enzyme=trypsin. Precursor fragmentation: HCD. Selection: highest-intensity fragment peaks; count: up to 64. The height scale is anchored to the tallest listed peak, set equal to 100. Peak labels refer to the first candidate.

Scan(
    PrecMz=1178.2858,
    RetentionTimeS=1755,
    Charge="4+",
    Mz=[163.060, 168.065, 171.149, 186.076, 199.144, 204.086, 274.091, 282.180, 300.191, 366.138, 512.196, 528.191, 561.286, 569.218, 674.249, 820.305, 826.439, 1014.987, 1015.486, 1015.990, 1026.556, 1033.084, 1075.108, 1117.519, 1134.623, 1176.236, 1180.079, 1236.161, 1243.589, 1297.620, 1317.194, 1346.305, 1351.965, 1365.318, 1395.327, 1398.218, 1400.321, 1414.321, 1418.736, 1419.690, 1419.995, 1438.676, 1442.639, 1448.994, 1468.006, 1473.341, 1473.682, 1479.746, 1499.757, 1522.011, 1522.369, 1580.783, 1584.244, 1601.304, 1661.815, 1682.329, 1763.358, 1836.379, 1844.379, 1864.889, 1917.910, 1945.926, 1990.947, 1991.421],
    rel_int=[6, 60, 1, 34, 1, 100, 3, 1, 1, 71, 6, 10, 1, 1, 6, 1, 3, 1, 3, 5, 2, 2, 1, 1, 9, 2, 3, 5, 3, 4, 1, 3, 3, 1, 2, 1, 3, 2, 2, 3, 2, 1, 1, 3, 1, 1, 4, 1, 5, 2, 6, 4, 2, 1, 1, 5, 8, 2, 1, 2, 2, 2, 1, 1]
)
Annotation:
m/z 168.065: HexNAc-2H2O oxonium
m/z 171.149: a2+
m/z 186.076: HexNAc-H2O oxonium
m/z 199.144: b2+
m/z 204.086: HexNAc oxonium
m/z 282.180: b3-H2O+
m/z 300.191: b3+
m/z 366.138: HexHexNAc oxonium
m/z 512.196: HexHexNAcFuc oxonium
m/z 528.191: Hex2HexNAc oxonium
m/z 561.286: y5+
m/z 826.439: y7+
m/z 1026.556: y9+
m/z 1033.084: Y0++
m/z 1134.623: Y1++
m/z 1236.161: Y2++
m/z 1317.194: Y3++
m/z 1398.218: Y4++
Candidate peptides:
- VVTVAALGTNISIHKDEIGK with an N-glycan of about 2645 Da, composition not settled (fairly confident)